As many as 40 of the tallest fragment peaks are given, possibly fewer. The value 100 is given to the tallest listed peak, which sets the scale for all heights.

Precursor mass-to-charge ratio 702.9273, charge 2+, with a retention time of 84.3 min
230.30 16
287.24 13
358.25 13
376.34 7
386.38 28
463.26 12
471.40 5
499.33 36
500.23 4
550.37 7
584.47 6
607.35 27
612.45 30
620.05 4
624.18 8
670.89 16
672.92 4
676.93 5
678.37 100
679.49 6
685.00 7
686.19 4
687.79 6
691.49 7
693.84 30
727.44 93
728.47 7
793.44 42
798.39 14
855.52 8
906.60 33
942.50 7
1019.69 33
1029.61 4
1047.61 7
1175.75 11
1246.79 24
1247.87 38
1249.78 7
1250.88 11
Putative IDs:
1. (tmt)-GVLIDAGSSK(tmt) (confidence 99%)
Modifications: a TMT 6/10/11-plex tag on the N-terminus and a TMT 6/10/11-plex tag on K10
Precursor mass error: +0.8 ppm
Explained intensity: 76%
Bond coverage: 9 of 9
Source protein: Ectonucleoside triphosphate diphosphohydrolase 3 (PAPYR_10223, A0ABQ8U6D5)
Protein's organism: Paratrimastix pyriformis
Observed mass: 1403.840 Da
Termini: one end was not made by the enzyme
Residues whose order the peaks leave open: none
Explained peaks: y5 = 678.37, b5 = 727.44, y6 = 793.44, b3 = 499.33, y7 = 906.60, y8 = 1019.69, b4 = 612.45, precursor-H2O++ = 693.84, b2 = 386.38, y4 = 607.35, b6 = 798.39, a2 or y1-H2O = 358.25, b1 = 287.24, y2 = 463.26, b7 = 855.52, y3 = 550.37, b5 M+1 = 728.47, b8 = 942.50, y1 = 376.34, a4 = 584.47, y5 M+1 = 679.49, a3 = 471.40, b9 = 1029.61, b3 M+1 = 500.23

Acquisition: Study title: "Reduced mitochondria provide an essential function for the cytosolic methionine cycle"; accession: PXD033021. The analysed material came from Paratrimastix pyriformis. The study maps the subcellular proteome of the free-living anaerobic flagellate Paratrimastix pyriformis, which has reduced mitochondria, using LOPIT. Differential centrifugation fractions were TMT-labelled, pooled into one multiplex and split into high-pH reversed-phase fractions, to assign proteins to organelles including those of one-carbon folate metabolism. Sample conditions: material: cells; tmt channels: differential centrifugation subcellular fractions (LOPIT). The digesting enzyme was trypsin. Acquisition: CID on Orbitrap Fusion. Fragment tolerance: 0.5 m/z.